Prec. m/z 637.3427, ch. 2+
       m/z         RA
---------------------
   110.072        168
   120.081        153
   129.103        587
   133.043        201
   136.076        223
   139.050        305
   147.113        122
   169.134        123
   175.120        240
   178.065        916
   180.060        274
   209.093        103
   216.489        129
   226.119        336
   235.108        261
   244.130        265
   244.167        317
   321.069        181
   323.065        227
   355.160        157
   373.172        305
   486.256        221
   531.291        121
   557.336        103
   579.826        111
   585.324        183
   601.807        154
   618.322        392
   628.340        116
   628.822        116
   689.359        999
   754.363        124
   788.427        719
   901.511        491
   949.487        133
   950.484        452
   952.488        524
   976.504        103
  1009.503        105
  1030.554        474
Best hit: DKELVASAGLDR
Certainty: firm, 99%
PTMs: none; Chemical formula: C53H92N16O20; Error: +2.7 ppm; Share of listed intensity explained: 47%; Bonds covered: 8 of 11; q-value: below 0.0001; Protein: WD repeat-containing protein 48 (Wdr48, Q8BH57); Residues: 128-139; Organism: Mus musculus; Residues whose order the peaks leave open: A8-D11
What each peak is: 175.120 [y1]; 226.119 [b2-H2O]; 244.130 [b2]; 355.160 [b3-H2O]; 373.172 [b3]; 486.256 [b4]; 531.291 [y5]; 579.826 [y11++]; 585.324 [b5]; 618.322 [y6]; 628.340 [precursor-H2O++]; 628.822 [precursor-NH3++]; 689.359 [y7]; 788.427 [y8]; 901.511 [y9]; 1030.554 [y10]

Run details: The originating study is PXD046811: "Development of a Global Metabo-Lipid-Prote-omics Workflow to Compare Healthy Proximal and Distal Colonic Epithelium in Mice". The sample was obtained from Mus musculus. Sample details: genotype: wild type; health: healthy. The peptides come from proteins digested with trypsin. Recorded with HCD fragmentation (instrument: Q Exactive HF-X).